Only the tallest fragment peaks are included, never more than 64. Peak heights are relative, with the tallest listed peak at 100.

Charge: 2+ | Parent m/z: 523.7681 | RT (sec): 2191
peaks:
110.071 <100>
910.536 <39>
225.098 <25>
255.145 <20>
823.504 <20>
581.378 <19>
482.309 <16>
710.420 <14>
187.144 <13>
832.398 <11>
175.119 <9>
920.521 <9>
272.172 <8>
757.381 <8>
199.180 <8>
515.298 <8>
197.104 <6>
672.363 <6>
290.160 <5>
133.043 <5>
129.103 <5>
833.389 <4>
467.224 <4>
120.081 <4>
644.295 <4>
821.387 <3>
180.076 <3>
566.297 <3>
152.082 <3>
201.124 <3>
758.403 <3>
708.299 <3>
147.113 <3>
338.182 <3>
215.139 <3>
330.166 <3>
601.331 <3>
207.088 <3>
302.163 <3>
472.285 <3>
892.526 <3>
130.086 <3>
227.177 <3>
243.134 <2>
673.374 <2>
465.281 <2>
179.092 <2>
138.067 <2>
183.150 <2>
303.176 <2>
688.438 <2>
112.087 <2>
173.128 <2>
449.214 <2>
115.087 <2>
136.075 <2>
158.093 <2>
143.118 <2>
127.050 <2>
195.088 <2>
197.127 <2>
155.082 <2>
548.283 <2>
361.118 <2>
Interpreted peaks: 255.15 [y2-NH3], 187.14 [a2], 832.40 [y7], 175.12 [y1], 272.17 [y2], 672.36 [y6], 133.04 [imm(C(cam))], 215.14 [b2], 601.33 [y5], 472.29 [y4], 112.09 [imm(R-NH3)], 158.09 [y1-NH3], 197.13 [b2-H2O]
Call: TLC(+57.02)AELSPR (near certain)
Modifications: carbamidomethylation on C3
Chemical formula: C43H75N13O15S
Precursor error: -0.9 ppm
Cleavages seen: 6 of 8
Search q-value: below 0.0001
Order taken from the database: T1-L2, L6-S7

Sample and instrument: The sample was taken from Oryctolagus cuniculus. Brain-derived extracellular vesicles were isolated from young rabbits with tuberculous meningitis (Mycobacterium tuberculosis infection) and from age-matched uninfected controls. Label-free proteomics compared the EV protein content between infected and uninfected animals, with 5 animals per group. Conditions of this sample: material: brain-derived extracellular vesicles. The peptides result from digestion with trypsin. The spectra were recorded on Orbitrap Exploris 240.